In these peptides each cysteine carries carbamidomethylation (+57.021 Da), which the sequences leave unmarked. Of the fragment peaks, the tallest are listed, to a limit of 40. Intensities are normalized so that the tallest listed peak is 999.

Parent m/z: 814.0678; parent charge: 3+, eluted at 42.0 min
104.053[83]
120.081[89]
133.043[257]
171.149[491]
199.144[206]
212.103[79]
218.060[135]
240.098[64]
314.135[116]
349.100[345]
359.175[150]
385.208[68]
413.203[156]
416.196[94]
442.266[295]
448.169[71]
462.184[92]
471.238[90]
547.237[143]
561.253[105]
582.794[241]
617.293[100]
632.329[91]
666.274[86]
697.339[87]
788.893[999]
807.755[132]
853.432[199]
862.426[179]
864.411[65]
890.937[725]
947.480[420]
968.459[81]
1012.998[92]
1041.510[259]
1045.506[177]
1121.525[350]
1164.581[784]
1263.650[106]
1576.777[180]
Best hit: VVCGMLGFPSEVPVDSHYYRK (confident, 99%)
Chemical formula: C110H166N28O31S2 | Calculated mass: 2439.1715 Da | Explained intensity: 85% | Backbone bonds with an ion: 11 of 20 | Protein match: Lysyl oxidase homolog 4 (LOXL4, Q96JB6) | Location: 202-222 | Observed mass: 2439.182 Da | Order taken from the database: P9-E11, P13-V14, S16-K21
Assigned peaks:
104.053[83] [immonium M]
120.081[89] [immonium F]
133.043[257] [immonium C(cam)]
171.149[491] [a2]
199.144[206] [b2]
212.103[79] [unassigned]
218.060[135] [int(CG)]
240.098[64] [unassigned]
314.135[116] [int(PSE)]
349.100[345] [int(CGM)]
359.175[150] [b3]
385.208[68] [unassigned]
413.203[156] [int(PSEV)]
416.196[94] [b4]
442.266[295] [unassigned]
448.169[71] [int(VCGM)]
462.184[92] [int(CGML)]
471.238[90] [unassigned]
547.237[143] [b5]
561.253[105] [unassigned]
582.794[241] [y9 2+]
617.293[100] [unassigned]
632.329[91] [y10 2+]
666.274[86] [unassigned]
697.339[87] [unassigned]
788.893[999] [y13 2+]
807.755[132] [unassigned]
853.432[199] [y6]
862.426[179] [y14 2+]
864.411[65] [b8]
890.937[725] [y15 2+]
947.480[420] [y16 2+]
968.459[81] [y7]
1012.998[92] [y17 2+]
1041.510[259] [y18 2+]
1045.506[177] [unassigned]
1121.525[350] [y19 2+]
1164.581[784] [y9]
1263.650[106] [y10]
1576.777[180] [y13]

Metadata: Organism(s): Homo sapiens. Recorded for this sample: strain: U2OS; material: cells; method: Q Exactive HF; fraction: F5. Enzymatic digestion was performed using trypsin. Acquired with HCD fragmentation.